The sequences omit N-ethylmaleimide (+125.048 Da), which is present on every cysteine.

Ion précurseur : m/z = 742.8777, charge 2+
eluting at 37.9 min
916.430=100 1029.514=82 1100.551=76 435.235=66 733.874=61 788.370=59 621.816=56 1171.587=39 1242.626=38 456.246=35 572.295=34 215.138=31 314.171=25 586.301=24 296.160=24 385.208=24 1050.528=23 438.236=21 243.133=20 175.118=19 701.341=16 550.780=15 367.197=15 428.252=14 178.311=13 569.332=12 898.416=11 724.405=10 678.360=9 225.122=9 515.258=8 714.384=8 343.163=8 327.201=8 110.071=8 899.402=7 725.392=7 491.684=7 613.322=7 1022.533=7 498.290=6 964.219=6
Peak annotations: 175.118 is y1 +R, 435.235 is y3 +PY, 572.295 is y4 +H, 701.341 is y5 +E, 788.370 is y6 +S, 916.430 is y7 +Q, 1029.514 is y8 +I, 515.258 is y8++, 1100.551 is y9 +A, 550.780 is y9++, 1171.587 is y10 +A, 586.301 is y10++, 1242.626 is y11 +A, 621.816 is y11++, 678.360 is y12++ +L, 243.133 is b2 +EL, 314.171 is b3 +A, 385.208 is b4 +A, 456.246 is b5 +A, 569.332 is b6 +I, 1050.528 is b10, 898.416 is y7-H2O, 899.402 is y7-NH3, 225.122 is b2-H2O, 296.160 is b3-H2O, 367.197 is b4-H2O, 438.236 is b5-H2O, 215.138 is a2, 428.252 is a5, 1022.533 is a10, 733.874 is precursor-H2O++, 327.201 is internal LAAA, 110.071 is immonium H
Best match: ELAAAIQSEHPYR
Estimated confidence: confident, 99%
Elemental formula: C65H101N19O21 | Error: -0.7 ppm | Explained intensity: 93% | Bonds covered: 11 of 12 | Precursor neutral mass: 1483.741 Da | Peptide ends: one end was not made by the enzyme | Residues whose order the peaks leave open: P11-Y12

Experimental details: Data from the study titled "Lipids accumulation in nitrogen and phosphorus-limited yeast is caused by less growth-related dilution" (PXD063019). Organisms in this study: Yarrowia lipolytica and Rhodotorula toruloides. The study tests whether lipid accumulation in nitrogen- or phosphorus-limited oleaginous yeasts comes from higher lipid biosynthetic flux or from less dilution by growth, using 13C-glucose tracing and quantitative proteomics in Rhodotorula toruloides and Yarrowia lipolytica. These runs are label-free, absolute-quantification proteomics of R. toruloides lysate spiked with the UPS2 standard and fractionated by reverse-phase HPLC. Conditions of this sample: strain: IFO0880; material: cells; method: label-free data-dependent acquisition, Orbitrap Fusion Lumos. Protease used: trypsin. Fragmentation used: HCD.